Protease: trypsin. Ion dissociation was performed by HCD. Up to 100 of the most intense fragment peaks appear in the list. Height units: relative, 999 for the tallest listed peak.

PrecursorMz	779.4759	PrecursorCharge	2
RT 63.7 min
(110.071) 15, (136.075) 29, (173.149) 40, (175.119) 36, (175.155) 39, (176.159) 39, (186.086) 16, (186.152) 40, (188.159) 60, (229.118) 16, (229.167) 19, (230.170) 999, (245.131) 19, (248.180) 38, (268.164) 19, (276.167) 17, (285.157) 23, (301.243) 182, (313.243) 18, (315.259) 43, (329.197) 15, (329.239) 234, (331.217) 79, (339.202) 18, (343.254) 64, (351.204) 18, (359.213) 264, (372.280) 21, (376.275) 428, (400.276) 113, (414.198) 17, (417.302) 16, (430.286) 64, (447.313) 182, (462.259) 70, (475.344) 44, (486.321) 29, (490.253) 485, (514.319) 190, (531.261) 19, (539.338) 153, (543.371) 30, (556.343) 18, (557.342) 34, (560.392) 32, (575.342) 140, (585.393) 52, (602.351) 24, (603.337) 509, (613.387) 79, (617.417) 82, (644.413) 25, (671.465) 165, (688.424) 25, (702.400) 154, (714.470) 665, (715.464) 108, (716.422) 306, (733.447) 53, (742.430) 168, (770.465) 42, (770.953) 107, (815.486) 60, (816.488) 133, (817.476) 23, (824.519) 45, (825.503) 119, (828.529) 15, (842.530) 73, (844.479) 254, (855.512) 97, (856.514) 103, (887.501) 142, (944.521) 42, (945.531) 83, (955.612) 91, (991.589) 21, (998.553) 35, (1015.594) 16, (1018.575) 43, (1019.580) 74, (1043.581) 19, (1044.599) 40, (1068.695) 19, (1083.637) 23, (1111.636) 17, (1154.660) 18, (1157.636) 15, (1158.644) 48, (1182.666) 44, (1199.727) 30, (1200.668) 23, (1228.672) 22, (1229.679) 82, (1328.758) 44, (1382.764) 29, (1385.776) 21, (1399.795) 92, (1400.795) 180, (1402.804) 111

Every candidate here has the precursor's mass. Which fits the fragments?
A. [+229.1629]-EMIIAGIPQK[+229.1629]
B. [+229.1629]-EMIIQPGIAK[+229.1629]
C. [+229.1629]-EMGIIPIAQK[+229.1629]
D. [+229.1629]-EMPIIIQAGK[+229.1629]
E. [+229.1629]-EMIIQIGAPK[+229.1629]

It is B, [+229.1629]-EMIIQPGIAK[+229.1629]. b and y ions matched to peaks: 12 for A, 17 for B, 6 for C, 7 for D and 12 for E.

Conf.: 0.99
Assigned peaks:
376.275 → y1
447.313 → y2
560.392 → y3
617.417 → y4
714.470 → y5
842.530 → y6
955.612 → y7
1068.695 → y8
1199.727 → y9
359.213 → b1
490.253 → b2
603.337 → b3
716.422 → b4
844.479 → b5
998.553 → b7
1111.636 → b8
1182.666 → b9
430.286 → y2-NH3
543.371 → y3-NH3
825.503 → y6-NH3
331.217 → a1
462.259 → a2
575.342 → a3
688.424 → a4
816.488 → a5
1083.637 → a8
770.465 → precursor-H2O^2
245.131 → MI internal
268.164 → PGI internal
339.202 → IQP internal
230.170 → whole tag
Further peaks fit a co-eluting peptide: [+229.1629]-VANVELYYK[+229.1629], 2+, precursor 778.96. Ions: b2 400.276, b3 514.319, y2 539.338, b4 613.387, y3 702.400, b5 742.430, y4 815.486, b6 855.512, b7 1018.575, y7 1157.636, y8 1228.672